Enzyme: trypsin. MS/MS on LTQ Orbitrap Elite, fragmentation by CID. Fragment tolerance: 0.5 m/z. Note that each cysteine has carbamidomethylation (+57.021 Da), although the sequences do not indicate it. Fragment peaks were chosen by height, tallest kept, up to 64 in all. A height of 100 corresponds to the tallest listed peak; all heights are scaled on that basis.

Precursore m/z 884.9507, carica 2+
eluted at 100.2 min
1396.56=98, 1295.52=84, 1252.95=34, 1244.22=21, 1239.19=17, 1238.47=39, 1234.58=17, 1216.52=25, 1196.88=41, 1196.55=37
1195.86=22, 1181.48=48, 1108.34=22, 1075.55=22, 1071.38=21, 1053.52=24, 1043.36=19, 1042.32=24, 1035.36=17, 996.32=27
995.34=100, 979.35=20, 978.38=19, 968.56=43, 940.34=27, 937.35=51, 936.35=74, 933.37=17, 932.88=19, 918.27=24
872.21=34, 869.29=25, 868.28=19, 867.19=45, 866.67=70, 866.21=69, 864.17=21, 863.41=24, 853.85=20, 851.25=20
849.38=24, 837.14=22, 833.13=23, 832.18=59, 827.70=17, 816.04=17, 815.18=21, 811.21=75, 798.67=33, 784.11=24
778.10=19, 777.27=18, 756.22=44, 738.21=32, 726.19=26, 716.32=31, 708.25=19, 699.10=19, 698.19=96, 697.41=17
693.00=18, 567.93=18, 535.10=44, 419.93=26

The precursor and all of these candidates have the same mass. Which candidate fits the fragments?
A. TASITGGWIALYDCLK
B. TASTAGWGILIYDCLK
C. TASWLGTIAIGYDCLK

A, TASITGGWIALYDCLK.

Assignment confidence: secure
Annotated peaks: 535.10 -> y4, 698.19 -> y5, 699.10 -> y5+i, 756.22 -> b8-H2O, 798.67 -> y14(2+), 811.21 -> y6, 869.29 -> b9-H2O, 940.34 -> b10-H2O, 978.38 -> y8-NH3, 995.34 -> y8, 996.32 -> y8+i, 1053.52 -> b11-H2O, 1071.38 -> b11, 1181.48 -> y9, 1216.52 -> b12-H2O, 1234.58 -> b12, 1238.47 -> y10, 1295.52 -> y11, 1396.56 -> y12